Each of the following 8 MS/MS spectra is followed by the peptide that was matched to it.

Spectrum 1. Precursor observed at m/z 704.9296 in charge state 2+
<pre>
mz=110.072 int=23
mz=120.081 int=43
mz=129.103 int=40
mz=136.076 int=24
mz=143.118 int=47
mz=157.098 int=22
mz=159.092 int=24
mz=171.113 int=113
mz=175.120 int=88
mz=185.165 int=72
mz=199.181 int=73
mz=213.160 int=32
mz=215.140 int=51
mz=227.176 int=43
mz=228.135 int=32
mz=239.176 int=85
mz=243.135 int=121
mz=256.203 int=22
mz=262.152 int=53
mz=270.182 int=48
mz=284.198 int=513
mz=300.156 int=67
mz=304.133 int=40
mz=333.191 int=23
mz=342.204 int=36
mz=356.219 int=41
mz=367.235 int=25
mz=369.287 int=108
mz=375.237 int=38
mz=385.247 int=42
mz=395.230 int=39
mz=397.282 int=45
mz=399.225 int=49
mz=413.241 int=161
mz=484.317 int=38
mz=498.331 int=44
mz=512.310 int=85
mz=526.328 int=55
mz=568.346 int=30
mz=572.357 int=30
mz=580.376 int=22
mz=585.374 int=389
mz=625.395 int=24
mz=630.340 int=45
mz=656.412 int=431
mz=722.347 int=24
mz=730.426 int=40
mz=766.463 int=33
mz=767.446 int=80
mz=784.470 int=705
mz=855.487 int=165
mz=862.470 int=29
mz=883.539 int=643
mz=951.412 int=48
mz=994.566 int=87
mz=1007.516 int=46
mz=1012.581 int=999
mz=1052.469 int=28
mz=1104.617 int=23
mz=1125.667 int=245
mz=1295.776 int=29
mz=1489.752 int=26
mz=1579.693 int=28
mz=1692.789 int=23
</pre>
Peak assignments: y1 (175.120); y2 (262.152); y3 (375.237); y5 (585.374); y6 (656.412); y7 (784.470); y8 (883.539); y9 (1012.581); y10 (1125.667); y12 (1295.776); b2 (171.113); b3 (284.198); b4 (397.282); b5 (526.328); b6 (625.395); y5-NH3 (568.346); y7-H2O (766.463); y7-NH3 (767.446); y9-H2O (994.566); a2 (143.118); a3 (256.203); a4 (369.287); a5 (498.331); internal LI-CO (199.181); internal IE-CO (215.140); internal LI (227.176); internal VQ (228.135); internal IE (243.135); internal IEV (342.204); internal LIE (356.219); internal GLIE (413.241)
Peptide call: LGLIEVQAPILSR
Conf.: 99%
Matched intensity: 79%; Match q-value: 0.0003; Neutral mass: 1407.845 Da

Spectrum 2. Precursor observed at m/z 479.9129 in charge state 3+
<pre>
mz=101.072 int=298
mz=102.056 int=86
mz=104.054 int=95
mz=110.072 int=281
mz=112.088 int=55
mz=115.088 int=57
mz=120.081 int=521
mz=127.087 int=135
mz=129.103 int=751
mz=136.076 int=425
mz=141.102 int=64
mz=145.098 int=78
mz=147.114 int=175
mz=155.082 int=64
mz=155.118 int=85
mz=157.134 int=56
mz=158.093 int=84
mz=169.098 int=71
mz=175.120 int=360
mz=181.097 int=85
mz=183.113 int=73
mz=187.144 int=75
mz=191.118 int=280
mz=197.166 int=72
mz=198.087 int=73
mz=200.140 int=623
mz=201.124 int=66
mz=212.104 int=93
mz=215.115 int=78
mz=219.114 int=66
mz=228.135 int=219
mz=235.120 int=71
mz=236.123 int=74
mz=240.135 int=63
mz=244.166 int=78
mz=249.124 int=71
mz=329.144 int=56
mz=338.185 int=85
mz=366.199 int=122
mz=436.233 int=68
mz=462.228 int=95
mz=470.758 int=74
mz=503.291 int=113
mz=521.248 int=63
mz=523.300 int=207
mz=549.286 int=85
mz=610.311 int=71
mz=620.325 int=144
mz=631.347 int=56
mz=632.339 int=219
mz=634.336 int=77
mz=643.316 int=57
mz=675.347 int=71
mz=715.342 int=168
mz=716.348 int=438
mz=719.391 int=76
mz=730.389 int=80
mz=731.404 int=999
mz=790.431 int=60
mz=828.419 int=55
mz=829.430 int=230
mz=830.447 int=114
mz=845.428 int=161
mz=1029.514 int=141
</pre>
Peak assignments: y1 (147.114); y5 (620.325); y6 (719.391); y7 (790.431); y11 2+ (610.311); b2 (219.114); y1-H2O (129.103); y9-H2O (1029.514); a2 (191.118); imm. Q (101.072); imm. E (102.056); imm. F (120.081)
Peptide call: AFTAQEAVSEKEK
Conf.: 90%
Matched intensity: 26%; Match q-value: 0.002; Neutral mass: 1436.717 Da

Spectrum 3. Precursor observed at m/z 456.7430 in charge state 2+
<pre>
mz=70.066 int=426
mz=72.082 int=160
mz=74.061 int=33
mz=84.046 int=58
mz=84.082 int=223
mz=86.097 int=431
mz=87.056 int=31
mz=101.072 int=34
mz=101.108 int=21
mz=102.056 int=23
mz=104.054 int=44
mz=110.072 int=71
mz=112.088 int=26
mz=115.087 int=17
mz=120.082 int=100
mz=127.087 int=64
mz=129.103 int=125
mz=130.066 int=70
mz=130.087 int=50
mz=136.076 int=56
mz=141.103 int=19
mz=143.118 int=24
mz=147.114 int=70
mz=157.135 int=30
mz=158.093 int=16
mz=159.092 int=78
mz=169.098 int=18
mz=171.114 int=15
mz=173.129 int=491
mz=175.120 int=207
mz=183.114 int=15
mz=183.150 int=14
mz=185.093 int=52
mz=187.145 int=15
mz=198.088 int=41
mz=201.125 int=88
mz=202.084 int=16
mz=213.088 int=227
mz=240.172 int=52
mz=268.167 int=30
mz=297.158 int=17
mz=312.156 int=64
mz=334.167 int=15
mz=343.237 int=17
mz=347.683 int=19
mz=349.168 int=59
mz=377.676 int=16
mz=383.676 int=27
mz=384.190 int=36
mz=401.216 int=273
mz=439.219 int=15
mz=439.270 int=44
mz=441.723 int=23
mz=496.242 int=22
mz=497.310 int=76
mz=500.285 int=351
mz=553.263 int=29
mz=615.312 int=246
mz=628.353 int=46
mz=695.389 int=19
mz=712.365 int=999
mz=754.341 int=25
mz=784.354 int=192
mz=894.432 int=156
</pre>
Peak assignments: y1 (175.120); y3 (401.216); y4 (500.285); y5 (615.312); y6 (712.365); b2 (201.125); y1-NH3 (158.093); y3-NH3 (384.190); y6-H2O 2+ (347.683); b2-H2O (183.114); a2 (173.129); internal PD-CO (185.093); internal PD (213.088); internal PDV (312.156); imm. P (70.066); imm. V (72.082); imm. E-H2O (84.046); imm. L/I (86.097); imm. E (102.056); imm. R-NH3 (112.088)
Peptide call: SLPDVPER
Conf.: 98%
Matched intensity: 66%; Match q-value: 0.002; Neutral mass: 911.471 Da

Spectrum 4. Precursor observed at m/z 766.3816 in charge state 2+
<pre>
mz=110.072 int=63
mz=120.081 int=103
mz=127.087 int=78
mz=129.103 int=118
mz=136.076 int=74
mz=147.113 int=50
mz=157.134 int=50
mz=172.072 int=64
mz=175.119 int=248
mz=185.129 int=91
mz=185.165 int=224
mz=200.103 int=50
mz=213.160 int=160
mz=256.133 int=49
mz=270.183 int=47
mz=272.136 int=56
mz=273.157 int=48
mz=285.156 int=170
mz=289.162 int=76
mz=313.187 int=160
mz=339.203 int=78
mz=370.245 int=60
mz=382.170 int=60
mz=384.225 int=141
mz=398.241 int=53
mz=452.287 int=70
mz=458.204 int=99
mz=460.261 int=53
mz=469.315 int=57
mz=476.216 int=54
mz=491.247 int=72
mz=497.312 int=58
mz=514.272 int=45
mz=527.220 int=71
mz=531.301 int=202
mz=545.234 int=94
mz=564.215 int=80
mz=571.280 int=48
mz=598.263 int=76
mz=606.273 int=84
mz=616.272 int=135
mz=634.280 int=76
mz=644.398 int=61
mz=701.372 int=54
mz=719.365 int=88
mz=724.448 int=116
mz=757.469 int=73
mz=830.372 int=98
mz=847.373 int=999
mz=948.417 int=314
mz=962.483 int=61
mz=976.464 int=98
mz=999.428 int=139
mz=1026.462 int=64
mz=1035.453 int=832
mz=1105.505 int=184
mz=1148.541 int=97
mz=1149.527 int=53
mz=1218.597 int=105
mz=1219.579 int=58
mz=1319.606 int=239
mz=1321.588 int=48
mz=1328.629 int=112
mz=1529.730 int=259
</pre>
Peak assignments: y1 (175.119); y4 (564.215); y7 (847.373); y8 (948.417); y9 (1035.453); y10 (1148.541); y12 (1319.606); b2 (213.160); b3 (270.183); b4 (384.225); b5 (497.312); y2-H2O (272.136); a2 (185.165); a5 (469.315); internal GN (172.072); internal LGN (285.156); internal LGNL (398.241)
Peptide call: VLGNLSTPSVC(cam)NDR
Conf.: 99%
Matched intensity: 49%; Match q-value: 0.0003; Neutral mass: 1530.749 Da

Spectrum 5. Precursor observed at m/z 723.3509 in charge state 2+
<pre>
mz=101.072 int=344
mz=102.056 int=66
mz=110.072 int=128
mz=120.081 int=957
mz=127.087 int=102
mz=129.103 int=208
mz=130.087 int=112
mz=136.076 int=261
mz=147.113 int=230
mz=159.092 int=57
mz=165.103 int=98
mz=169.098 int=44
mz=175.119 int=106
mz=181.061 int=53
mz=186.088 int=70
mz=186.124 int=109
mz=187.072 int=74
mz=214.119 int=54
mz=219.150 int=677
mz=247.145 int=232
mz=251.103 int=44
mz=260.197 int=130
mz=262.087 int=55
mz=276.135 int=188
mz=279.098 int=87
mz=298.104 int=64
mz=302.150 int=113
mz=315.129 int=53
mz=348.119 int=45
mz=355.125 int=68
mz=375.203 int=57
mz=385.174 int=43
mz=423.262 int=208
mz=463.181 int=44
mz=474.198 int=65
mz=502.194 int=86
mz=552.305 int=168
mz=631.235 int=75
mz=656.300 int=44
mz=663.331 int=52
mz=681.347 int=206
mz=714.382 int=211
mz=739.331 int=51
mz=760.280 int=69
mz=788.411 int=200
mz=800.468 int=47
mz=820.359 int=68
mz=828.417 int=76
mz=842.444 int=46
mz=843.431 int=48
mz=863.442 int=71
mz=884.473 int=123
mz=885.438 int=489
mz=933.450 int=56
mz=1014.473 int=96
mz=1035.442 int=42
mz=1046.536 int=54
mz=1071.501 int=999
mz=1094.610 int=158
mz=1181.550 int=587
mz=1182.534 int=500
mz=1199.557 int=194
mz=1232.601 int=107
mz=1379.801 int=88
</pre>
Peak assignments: y1 (147.113); y2 (260.197); y3 (423.262); y4 (552.305); y5 (681.347); y6 (828.417); y7 (885.438); y8 (1014.473); y9 (1071.501); y10 (1199.557); b2 (247.145); b3 (375.203); y1-H2O (129.103); y1-NH3 (130.087); y5-H2O (663.331); y10-H2O (1181.550); y10-NH3 (1182.534); a2 (219.150); internal QG (186.088); internal GE (187.072); internal FQ (276.135); internal QGE (315.129); internal EGFE (463.181); imm. Q (101.072); imm. E (102.056); imm. F (120.081); imm. Y (136.076)
Peptide call: VFQGEGFEEYLK
Conf.: 99%
Matched intensity: 71%; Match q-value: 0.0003; Neutral mass: 1444.687 Da

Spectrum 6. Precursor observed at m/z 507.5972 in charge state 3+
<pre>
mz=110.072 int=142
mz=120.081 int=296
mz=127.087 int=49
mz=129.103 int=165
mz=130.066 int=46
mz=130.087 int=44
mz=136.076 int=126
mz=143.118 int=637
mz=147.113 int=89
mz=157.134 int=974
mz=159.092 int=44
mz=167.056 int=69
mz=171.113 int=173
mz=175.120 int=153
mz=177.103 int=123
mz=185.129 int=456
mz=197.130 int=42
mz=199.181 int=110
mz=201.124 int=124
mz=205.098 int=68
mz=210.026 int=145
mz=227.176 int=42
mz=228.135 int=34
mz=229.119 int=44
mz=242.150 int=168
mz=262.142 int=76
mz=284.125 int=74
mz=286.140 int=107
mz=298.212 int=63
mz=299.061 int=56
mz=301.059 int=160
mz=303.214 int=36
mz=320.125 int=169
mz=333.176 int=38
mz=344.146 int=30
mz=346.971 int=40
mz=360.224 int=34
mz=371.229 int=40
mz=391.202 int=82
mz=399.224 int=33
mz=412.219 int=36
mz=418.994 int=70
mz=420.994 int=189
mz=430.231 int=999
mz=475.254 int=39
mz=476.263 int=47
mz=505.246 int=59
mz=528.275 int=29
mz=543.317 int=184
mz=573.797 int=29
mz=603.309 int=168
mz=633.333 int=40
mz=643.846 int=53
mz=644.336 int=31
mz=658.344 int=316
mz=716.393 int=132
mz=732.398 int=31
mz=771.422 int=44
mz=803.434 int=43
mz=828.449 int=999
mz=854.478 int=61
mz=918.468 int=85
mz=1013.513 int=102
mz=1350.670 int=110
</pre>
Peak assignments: y1 (147.113); y3 (391.202); y4 (505.246); y5 (633.333); y6 (732.398); y7 (803.434); y8 (918.468); y10 2+ (573.797); y12 (1350.670); b2 (171.113); b3 (228.135); b6 (603.309); y1-H2O (129.103); y1-NH3 (130.087); y8-CH4SO (854.478); a2 (143.118); internal DAV (286.140); internal GFD (320.125); internal DID (344.146); internal IDAV (399.224); imm. F (120.081)
Peptide call: GLGFDIDAVKNPM(ox)K
Conf.: 99%
Matched intensity: 27%; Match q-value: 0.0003; Neutral mass: 1519.770 Da

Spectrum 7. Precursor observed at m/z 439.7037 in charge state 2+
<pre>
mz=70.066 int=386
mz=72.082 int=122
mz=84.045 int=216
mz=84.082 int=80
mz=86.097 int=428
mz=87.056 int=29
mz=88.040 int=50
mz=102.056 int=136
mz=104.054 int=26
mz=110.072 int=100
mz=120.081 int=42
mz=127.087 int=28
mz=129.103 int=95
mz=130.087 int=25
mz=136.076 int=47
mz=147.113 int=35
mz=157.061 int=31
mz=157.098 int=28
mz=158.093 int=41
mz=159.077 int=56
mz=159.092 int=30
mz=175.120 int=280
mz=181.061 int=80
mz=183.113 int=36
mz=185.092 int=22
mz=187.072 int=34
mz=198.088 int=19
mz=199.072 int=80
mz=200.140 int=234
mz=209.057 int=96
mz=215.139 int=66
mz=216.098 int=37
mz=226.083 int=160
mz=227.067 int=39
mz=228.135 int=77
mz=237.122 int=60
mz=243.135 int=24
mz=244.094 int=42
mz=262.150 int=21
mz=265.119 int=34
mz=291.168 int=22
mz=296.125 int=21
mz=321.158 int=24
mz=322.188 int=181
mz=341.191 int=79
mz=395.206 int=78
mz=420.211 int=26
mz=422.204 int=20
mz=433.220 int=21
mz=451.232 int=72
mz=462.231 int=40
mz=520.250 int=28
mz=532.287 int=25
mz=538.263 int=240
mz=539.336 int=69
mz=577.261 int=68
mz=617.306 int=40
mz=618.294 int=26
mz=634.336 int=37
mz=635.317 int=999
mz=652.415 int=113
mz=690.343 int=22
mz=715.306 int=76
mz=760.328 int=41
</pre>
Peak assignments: y1 (175.120); y2 (322.188); y3 (451.232); y4 (538.263); y5 (635.317); b2 (244.094); y1-NH3 (158.093); y3-H2O (433.220); y4-H2O (520.250); y5-H2O (617.306); y5-NH3 (618.294); b2-H2O (226.083); b2-NH3 (227.067); a1 (102.056); a2 (216.098); internal PS-CO (157.098); internal PS (185.092); imm. P (70.066); imm. E-H2O (84.045); imm. N (87.056); imm. F (120.081)
Peptide call: ENPSEFR
Conf.: 99%
Matched intensity: 52%; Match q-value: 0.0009; Neutral mass: 877.393 Da

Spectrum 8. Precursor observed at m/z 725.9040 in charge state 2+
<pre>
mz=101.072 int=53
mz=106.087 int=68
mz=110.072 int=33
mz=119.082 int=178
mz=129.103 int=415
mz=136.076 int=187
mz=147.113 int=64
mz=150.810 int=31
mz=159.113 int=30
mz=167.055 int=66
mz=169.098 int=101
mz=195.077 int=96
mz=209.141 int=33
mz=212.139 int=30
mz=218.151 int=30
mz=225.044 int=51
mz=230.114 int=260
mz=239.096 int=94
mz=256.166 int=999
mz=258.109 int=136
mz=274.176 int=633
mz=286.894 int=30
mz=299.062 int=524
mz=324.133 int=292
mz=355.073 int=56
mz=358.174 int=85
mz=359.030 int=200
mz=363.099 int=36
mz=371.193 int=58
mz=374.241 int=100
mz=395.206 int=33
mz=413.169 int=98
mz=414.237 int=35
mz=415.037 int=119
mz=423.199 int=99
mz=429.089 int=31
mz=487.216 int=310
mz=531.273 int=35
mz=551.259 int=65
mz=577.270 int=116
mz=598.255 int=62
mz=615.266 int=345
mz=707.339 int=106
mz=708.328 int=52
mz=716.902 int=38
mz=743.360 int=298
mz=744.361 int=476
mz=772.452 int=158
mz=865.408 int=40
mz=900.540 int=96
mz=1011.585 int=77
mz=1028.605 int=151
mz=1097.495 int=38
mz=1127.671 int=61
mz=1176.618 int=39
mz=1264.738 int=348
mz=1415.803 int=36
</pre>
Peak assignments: y1 (147.113); y2 (218.151); y4 (374.241); y8 (772.452); y9 (900.540); y10 (1028.605); y11 (1127.671); y12 (1264.738); b3 (324.133); b4 (423.199); b5 (551.259); b8 (865.408); b11 (1176.618); y1-H2O (129.103); y10-NH3 (1011.585); a4 (395.206); prec-H2O 2+ (716.902); internal VVG (256.166); imm. Q (101.072); imm. H (110.072)
Peptide call: ADHVQKGEIVVGAK
Conf.: 99%
Matched intensity: 38%; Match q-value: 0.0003; Neutral mass: 1449.793 Da

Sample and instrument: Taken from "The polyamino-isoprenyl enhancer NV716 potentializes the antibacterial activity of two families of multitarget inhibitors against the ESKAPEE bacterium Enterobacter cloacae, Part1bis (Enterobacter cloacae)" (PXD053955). Derived from Enterobacter cloacae. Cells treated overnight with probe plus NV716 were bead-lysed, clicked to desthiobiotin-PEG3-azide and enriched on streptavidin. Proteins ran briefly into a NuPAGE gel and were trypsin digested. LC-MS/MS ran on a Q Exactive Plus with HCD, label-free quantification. Cleavage enzyme: trypsin. The mass spectrometer used for acquisition was Q Exactive Plus. Multiply charged fragments may be listed at their singly charged m/z, since the data were charge-deconvoluted.